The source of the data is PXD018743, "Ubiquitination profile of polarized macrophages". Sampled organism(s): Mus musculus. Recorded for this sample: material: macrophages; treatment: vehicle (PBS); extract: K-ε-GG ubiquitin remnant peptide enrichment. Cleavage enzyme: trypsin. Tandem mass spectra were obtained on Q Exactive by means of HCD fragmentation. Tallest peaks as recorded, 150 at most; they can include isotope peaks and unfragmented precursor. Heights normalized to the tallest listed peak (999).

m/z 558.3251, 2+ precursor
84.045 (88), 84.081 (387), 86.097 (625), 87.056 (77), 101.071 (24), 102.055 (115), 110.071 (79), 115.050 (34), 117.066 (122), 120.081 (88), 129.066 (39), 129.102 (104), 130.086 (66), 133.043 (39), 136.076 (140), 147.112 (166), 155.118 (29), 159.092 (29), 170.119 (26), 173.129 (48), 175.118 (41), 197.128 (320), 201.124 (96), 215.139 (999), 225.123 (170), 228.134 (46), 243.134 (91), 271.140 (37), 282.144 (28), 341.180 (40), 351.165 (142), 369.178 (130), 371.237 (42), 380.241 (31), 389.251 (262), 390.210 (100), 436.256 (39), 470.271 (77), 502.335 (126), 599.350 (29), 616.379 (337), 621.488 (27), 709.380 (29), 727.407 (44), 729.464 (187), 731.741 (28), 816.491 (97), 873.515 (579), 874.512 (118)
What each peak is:
imm. E-H2O: 84.045
imm. K-NH3: 84.081
imm. L/I: 86.097
imm. N: 87.056
a1: 102.055
y1-H2O: 129.102
y1-NH3: 130.086
y1: 147.112
internal SI-CO: 173.129
internal SI: 201.124
a2: 215.139
b2-H2O: 225.123
internal IN: 228.134
b2: 243.134
b3-H2O: 282.144
b4-H2O: 369.178
y2-H2O: 371.237
y2: 389.251
internal NLK[GG]: 470.271
y3: 502.335
y4-NH3: 599.350
y4: 616.379
y5: 729.464
y6: 816.491
y7: 873.515
y7 isotope: 874.512
Proposed peptide: EIGSINLK[GG]K
Match probability: 99%
Elemental formula: C48H86N14O16
Calculated monoisotopic mass: 1114.6346 Da
Mass error: +0.9 ppm
Matched intensity: 77%
Cleavages seen: 7 of 8
Source protein: Translocation protein SEC63 homolog (Sec63, Q8VHE0)
Organism: Mus musculus
Measured neutral mass: 1114.636 Da
Residues whose order the peaks leave open: E1-I2